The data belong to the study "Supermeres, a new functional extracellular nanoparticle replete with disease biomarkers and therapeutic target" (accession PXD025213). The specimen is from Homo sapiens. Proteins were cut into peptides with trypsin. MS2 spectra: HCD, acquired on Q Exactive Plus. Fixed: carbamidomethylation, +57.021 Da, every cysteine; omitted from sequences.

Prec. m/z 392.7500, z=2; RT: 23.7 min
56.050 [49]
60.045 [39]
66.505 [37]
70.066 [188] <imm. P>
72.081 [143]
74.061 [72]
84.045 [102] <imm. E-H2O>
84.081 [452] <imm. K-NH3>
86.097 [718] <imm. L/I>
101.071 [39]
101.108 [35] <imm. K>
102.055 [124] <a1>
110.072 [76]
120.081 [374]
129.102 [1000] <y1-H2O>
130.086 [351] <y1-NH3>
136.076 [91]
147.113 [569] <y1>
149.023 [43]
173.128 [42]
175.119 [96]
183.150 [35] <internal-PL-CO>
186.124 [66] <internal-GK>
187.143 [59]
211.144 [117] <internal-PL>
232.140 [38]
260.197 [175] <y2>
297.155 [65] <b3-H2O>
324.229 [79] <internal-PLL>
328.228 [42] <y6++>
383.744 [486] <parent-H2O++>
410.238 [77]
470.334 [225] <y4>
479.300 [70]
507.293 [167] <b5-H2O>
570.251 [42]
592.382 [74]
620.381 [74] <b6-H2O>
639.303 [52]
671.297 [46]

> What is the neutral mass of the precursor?
Taking the proton mass 1.00728 off the m/z and then multiplying by 2 gives 783.485 Da.

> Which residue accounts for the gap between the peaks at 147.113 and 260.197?
A difference of 113.084 is observed; it matches leucine or isoleucine (L/I), residue mass 113.084.

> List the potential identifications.
1. EGKPLLK 0.98

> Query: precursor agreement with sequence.
Calc. m/z 392.7500, error 0.0 ppm.